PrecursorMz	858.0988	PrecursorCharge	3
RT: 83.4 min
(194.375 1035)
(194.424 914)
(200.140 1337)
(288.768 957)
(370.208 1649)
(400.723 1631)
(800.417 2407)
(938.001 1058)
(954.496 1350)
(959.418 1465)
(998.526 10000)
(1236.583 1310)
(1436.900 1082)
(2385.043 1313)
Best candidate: NLAAFPASHDPDPAAVPTPTATPSAR
Probability: 60%
Other possibilities: nothing close
Matched peaks:
| m/z | ion |
|---|---|
| 800.417 | y8 |
| 400.723 | y8(2+) |
| 998.526 | y10 |
| 370.208 | b4 |
| 1236.583 | b12 |
| 200.140 | a2 |

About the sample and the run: The sample originates from Mus musculus. The protease here was trypsin. Fragment spectra were generated by HCD and measured on Orbitrap Exploris 480.